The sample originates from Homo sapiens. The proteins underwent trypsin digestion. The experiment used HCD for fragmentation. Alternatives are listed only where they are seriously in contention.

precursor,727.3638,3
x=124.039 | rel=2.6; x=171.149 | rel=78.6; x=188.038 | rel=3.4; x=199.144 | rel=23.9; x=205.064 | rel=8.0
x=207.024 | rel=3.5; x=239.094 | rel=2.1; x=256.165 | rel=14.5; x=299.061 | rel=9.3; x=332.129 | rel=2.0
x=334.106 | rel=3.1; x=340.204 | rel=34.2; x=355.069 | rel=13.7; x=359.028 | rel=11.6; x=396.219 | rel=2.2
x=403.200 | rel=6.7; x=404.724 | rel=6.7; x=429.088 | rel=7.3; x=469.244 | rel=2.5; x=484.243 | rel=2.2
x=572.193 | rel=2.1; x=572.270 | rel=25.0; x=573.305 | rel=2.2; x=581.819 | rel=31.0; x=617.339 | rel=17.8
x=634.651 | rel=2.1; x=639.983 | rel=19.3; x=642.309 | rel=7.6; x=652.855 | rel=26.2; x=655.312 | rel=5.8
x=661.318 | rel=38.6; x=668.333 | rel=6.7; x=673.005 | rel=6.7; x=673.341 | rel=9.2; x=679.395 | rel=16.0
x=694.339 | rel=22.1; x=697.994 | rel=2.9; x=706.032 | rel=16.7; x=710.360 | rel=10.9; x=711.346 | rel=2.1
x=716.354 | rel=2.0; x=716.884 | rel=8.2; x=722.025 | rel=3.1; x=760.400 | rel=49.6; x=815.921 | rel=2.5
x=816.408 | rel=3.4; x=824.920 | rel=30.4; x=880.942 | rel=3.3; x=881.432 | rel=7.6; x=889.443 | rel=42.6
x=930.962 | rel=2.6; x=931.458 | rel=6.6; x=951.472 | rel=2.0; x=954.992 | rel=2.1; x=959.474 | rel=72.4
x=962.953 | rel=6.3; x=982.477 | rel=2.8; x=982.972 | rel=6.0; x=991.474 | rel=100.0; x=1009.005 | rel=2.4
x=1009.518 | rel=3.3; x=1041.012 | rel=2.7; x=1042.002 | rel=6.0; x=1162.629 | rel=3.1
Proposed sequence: VVGM[+15.9949]EESQAAPKEEPGPRPR [firm]
Elemental formula: C91H150N28O32S
Share of listed intensity explained: 78%
Backbone bonds with an ion: 13 of 19
From protein: Protein phosphatase Slingshot homolog 3 (SSH3, Q8TE77)
Position in protein: 512-531
Precursor neutral mass: 2179.070 Da
Residues whose order the peaks leave open: P11-K12, P15-R20
Fragment annotation:
| m/z | ion |
|---|---|
| 171.149 | a2 |
| 199.144 | b2 |
| 205.064 | internal GM[+15.9949] |
| 256.165 | b3 |
| 334.106 | internal GM[+15.9949]E |
| 340.204 | y6 2+ |
| 403.200 | b4 |
| 404.724 | y7 2+ |
| 469.244 | y8 2+ |
| 573.305 | y10-NH3 2+ |
| 581.819 | y10 2+ |
| 617.339 | y11 2+ |
| 642.309 | y17 3+ |
| 652.855 | y12 2+ |
| 661.318 | y18 3+ |
| 679.395 | y6 |
| 694.339 | y19 3+ |
| 706.032 | precursor-CH4SO 3+ |
| 716.884 | y13 2+ |
| 760.400 | y14 2+ |
| 815.921 | y15-H2O 2+ |
| 816.408 | y15-NH3 2+ |
| 824.920 | y15 2+ |
| 889.443 | y16 2+ |
| 930.962 | y17-CH4SO 2+ |
| 959.474 | y18-CH4SO 2+ |
| 962.953 | y17 2+ |
| 991.474 | y18 2+ |
| 1009.005 | y19-CH4SO 2+ |
| 1041.012 | y19 2+ |
| 1162.629 | y10 |